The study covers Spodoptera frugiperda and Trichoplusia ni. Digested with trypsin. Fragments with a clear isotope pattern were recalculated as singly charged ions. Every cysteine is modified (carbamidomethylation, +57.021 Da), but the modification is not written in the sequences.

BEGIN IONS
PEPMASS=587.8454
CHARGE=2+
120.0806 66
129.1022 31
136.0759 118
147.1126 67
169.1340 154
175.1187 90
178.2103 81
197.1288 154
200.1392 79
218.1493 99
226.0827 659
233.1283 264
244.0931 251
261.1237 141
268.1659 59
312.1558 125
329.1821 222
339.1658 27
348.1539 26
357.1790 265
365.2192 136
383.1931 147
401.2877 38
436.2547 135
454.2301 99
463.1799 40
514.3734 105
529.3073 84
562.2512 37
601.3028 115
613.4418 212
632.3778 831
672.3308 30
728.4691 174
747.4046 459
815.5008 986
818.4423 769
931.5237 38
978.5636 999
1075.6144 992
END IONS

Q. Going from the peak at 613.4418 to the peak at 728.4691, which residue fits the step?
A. The two peaks differ by 115.0273; this matches aspartate (D), residue mass 115.0269.

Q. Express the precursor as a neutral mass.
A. The value is 1173.676 Da, the product of (m/z − 1.00728) and 2.

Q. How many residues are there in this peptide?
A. The peptide is 10 residues long.

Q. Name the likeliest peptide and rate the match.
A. VPYSDVIILR
Conf.: very high

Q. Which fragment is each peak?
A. imm Y 136.0759, a2 169.1340, y1 175.1187, b2 197.1288, int. PY-CO 233.1283, int. PY 261.1237, int. PYS 348.1539, y3 401.2877, int. PYSD 463.1799, y4 514.3734, y9-H2O++ 529.3073, b5 562.2512, y5 613.4418, y6 728.4691, y7 815.5008, y8 978.5636, y9 1075.6144

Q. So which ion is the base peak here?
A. The signal at m/z 978.5636 corresponds to y8, namely the last 8 residues (YSDVIILR), charge 1+.